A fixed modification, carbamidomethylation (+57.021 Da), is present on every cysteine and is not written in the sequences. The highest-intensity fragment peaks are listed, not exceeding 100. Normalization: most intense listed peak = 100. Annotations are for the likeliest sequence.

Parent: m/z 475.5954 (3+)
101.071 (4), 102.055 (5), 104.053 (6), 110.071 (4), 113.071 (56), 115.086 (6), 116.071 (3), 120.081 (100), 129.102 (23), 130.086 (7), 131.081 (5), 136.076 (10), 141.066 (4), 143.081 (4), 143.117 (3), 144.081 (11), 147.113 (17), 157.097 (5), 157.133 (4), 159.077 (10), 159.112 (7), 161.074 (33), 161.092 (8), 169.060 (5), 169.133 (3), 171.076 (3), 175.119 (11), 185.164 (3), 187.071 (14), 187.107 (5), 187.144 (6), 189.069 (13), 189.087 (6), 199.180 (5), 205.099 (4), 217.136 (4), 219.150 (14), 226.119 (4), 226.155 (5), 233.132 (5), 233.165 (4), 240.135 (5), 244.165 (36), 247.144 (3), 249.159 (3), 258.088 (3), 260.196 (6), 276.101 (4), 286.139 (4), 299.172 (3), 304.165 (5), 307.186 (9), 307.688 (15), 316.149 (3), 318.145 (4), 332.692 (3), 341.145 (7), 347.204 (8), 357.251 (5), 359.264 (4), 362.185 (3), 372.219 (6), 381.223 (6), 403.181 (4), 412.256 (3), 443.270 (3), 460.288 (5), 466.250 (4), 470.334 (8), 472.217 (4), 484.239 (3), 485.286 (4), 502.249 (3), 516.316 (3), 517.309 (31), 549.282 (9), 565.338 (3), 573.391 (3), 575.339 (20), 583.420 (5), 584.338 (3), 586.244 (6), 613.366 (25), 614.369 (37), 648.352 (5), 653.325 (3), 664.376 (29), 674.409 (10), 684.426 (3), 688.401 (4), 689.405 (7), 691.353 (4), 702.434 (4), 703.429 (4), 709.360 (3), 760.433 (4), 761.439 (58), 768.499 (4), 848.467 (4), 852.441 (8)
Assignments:
y1	147.113
y2	244.165
y3	357.251
y4	470.334
y5	583.420
y7	768.499
b2	159.077
b6	586.244
y1-H2O	129.102
y1-NH3	130.086
y2-H2O	226.155
b2-H2O	141.066
a2	131.081
immonium Q	101.071
Putative peptide: TGSPQDANAILIPK
Probability: 0.90
Mods: none; Formula: C62H105N17O21; Calculated monoisotopic mass: 1423.7671 Da; Cleavages seen: 8 of 13; Neutral mass: 1423.764 Da; Stretches of unproven order: T1-G2, S3-D6, N8-A9

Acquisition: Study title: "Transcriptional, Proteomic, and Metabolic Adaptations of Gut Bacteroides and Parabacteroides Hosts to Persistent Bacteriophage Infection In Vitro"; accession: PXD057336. The protease here was trypsin. Instrument = Orbitrap Exploris 480; fragmentation = HCD.